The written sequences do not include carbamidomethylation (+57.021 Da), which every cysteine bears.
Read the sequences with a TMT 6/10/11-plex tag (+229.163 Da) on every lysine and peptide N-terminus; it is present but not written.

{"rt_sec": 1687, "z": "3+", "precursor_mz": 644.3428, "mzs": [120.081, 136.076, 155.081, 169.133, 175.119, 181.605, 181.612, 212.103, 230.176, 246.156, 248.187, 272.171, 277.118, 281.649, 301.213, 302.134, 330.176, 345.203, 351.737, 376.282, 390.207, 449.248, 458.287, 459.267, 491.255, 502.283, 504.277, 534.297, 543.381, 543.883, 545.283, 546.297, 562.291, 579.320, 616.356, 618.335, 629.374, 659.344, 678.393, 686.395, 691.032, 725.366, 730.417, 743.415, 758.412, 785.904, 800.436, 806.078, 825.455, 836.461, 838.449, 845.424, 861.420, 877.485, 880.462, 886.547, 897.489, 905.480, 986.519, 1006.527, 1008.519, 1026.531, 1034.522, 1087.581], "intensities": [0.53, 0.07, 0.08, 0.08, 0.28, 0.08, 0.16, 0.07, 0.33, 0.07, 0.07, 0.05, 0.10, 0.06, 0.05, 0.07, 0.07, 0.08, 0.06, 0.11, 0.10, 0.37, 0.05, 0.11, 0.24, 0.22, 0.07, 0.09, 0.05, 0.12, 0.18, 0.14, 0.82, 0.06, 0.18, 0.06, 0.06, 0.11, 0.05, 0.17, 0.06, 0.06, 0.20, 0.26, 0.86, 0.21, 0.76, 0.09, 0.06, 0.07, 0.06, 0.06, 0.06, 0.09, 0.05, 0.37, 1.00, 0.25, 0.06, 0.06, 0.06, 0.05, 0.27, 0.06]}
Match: CTAPVFEPGGGGINVAR
Chance of being right: 99%
Mods: only the fixed ones | Formula: C81[13C]4H136N23[15N]O25S | Calculated monoisotopic mass: 1929.9934 Da | Precursor mass error: +6.8 ppm | Explained intensity: 65% | Protein match: ATP-dependent 6-phosphofructokinase isozyme 2 (pfkB, P06999) | Residues: 30-46 | Neutral mass: 1930.007 Da | Order not shown by the fragments: G12-I13, N14-V15
Interpreted peaks: 175.119 -> y1+, 246.156 -> y2+, 459.267 -> y4+, 629.374 -> y6+, 686.395 -> y7+, 743.415 -> y8+, 800.436 -> y9+, 897.489 -> y10+, 449.248 -> y10++, 1026.531 -> y11+, 390.207 -> b1+, 491.255 -> b2+, 562.291 -> b3+, 659.344 -> b4+, 758.412 -> b5+, 905.480 -> b6+, 1034.522 -> b7+, 880.462 -> y10-NH3+, 1008.519 -> y11-H2O+, 534.297 -> a3+, 730.417 -> a5+, 877.485 -> a6+, 1006.527 -> a7+, 155.081 -> int PG, 212.103 -> int PGG, 277.118 -> int FE, 120.081 -> imm(F)

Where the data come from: Species sampled: Escherichia coli. Experimental condition: strain: DH5-alpha; material: cell lysate digest; medium: LB broth. The peptides result from digestion with trypsin. Which instrument and fragmentation? Orbitrap Fusion and HCD.